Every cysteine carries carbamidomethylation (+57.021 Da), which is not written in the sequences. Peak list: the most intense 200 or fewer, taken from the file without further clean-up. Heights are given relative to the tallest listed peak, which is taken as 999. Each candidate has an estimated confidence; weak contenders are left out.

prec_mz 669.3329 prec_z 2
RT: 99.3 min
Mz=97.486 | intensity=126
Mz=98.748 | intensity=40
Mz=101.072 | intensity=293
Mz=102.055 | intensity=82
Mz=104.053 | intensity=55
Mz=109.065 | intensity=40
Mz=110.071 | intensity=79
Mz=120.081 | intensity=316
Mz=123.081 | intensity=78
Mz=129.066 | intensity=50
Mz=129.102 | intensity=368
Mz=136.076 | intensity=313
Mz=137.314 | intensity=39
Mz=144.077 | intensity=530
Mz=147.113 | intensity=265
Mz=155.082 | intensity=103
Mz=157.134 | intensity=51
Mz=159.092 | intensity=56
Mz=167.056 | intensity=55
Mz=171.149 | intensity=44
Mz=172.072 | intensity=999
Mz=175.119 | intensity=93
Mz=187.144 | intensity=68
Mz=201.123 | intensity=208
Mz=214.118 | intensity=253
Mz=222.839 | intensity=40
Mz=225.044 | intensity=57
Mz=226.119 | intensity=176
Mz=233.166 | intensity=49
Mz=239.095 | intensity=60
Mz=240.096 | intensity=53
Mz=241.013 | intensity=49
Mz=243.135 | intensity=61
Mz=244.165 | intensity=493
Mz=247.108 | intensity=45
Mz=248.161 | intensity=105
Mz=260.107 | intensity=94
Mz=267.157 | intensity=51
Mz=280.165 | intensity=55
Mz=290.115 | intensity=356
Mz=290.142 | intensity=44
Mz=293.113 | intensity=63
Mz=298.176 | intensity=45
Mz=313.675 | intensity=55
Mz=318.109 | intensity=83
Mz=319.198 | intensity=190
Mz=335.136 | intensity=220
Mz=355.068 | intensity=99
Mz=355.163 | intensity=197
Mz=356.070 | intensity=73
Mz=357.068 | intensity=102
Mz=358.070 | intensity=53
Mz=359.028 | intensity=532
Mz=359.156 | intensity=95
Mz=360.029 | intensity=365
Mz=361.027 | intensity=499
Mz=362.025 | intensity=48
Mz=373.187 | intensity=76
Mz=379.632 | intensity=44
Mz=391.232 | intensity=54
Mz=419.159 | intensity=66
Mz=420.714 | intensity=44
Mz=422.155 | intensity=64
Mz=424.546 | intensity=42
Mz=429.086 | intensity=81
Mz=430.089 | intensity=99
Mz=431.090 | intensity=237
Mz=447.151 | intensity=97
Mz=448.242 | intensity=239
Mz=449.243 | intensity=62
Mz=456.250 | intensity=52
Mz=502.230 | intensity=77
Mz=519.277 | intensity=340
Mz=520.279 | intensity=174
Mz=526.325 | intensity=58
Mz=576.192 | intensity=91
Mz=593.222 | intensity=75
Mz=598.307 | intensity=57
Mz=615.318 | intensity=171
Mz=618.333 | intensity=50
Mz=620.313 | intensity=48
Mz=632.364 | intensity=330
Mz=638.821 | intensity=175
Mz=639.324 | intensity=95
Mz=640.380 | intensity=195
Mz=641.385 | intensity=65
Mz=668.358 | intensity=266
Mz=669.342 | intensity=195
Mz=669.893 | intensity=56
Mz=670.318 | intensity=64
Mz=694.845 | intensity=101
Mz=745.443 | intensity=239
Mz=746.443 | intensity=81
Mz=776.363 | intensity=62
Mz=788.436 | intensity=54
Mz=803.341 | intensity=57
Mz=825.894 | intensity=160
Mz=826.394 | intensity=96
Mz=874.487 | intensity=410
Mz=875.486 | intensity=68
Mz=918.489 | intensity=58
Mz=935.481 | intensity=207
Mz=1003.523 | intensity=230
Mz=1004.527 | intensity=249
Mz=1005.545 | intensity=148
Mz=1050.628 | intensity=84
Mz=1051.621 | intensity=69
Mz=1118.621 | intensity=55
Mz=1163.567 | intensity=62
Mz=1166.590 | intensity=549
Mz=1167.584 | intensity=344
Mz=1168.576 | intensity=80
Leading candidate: [Carbamyl]-QYEELLAEATK [99%]
PTMs: carbamylation on the N-terminus; Formula: C58H92N14O22; Share of listed intensity explained: 43%; Cleavages seen: 10 of 10; Taxon: Homo sapiens; Neutral mass: 1336.651 Da; Residues the ladder does not order: none
Marked peaks: 101.072 = imm Q, 102.055 = imm E, 129.102 = y1-H2O, 136.076 = imm Y, 144.077 = a1, 147.113 = y1, 172.072 = b1, 248.161 = y2, 318.109 = b2-NH3, 319.198 = y3, 335.136 = b2, 422.155 = internal YEE, 447.151 = b3-NH3, 448.242 = y4, 449.243 = y4 13C, 519.277 = y5, 520.279 = y5 13C, 576.192 = b4-NH3, 593.222 = b4, 632.364 = y6, 745.443 = y7, 746.443 = y7 13C, 874.487 = y8, 875.486 = y8 13C, 1003.523 = y9, 1004.527 = y9 13C, 1166.590 = y10, 1167.584 = y10 13C

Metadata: The analysed material came from Homo sapiens. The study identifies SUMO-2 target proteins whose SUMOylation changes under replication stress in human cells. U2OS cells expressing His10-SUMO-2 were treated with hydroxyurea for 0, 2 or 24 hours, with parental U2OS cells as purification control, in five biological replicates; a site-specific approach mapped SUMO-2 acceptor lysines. The sample: strain: U2OS; treatment: hydroxyurea; time: 2 h; extract: His10-SUMO-2 conjugate purification (denaturing). The digest was prepared with trypsin. Fragmentation mode: HCD.